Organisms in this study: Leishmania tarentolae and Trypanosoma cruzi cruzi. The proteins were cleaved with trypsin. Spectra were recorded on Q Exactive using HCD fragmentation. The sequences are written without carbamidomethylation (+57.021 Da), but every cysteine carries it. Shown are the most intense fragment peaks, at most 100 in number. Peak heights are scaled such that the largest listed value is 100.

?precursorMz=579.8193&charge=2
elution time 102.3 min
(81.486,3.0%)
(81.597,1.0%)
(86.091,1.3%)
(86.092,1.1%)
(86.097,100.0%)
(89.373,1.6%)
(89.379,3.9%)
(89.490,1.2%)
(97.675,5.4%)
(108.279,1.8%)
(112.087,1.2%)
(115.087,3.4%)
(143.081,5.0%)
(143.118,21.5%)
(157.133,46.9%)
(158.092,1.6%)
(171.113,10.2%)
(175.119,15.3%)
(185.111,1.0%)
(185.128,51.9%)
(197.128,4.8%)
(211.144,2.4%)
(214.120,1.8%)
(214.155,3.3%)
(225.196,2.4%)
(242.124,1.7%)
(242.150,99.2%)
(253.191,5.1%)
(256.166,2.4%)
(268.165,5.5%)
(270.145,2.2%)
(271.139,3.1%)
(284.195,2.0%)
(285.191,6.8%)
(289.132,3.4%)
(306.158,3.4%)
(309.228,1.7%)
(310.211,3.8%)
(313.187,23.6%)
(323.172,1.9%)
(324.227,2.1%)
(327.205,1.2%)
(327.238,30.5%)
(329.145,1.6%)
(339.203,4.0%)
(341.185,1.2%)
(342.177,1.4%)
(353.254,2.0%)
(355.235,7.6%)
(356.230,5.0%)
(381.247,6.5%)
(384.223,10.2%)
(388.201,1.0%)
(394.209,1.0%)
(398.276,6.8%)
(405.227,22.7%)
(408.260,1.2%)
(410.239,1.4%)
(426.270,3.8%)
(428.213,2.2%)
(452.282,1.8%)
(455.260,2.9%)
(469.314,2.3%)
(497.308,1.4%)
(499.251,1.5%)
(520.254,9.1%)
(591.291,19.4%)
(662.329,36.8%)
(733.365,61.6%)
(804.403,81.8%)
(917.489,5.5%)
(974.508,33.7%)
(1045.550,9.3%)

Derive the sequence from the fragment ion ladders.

The precursor is at m/z 579.8193, its charge is 2+, and its neutral mass is 1157.624 Da.

Take water plus a proton (19.018) as the start and read the y series from the C-terminus:
y1 175.119: +156.101 = R
y2 306.158: +131.039 = M
y3 405.227: +99.069 = V
y4 520.254: +115.027 = D
y5 591.291: +71.037 = A
y6 662.329: +71.038 = A
y7 733.365: +71.036 = A
y8 804.403: +71.038 = A
y9 917.489: +113.086 = L/I
y10 974.508: +57.019 = G
y11 1045.550: +71.042 = A
Difference between MH+ and the last y ion: 113.08 = L/I

b series | from N-terminus | start H+ (1.007):
b2 185.128: +184.121 = perhaps A + L/I (order unknown)
b3 242.150: +57.022 = G
b4 355.235: +113.085 = L/I
b5 426.270: +71.035 = A
b6 497.308: +71.038 = A

The peptide LAGLAAAADVMR is the match, with a theoretical mass of 1157.623 Da. Caveat: nothing in these steps tells L from I.

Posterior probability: 99%
Labelled peaks: 86.097 imm L/I; 112.087 imm R-NH3; 115.087 internal AA-CO; 143.081 internal AA; 143.118 internal GL-CO; 157.133 a2; 158.092 y1-NH3; 171.113 internal GL; 175.119 y1; 185.128 b2; 214.120 internal AAA; 214.155 a3; 242.150 b3; 256.166 internal LAA; 289.132 y2-NH3; 306.158 y2; 313.187 internal AGLA; 327.238 a4; 329.145 internal AAAD; 355.235 b4; 388.201 y3-NH3; 398.276 a5; 405.227 y3; 408.260 b5-H2O; 426.270 b5; 469.314 a6; 497.308 b6; 520.254 y4; 591.291 y5; 662.329 y6; 733.365 y7; 804.403 y8; 917.489 y9; 974.508 y10; 1045.550 y11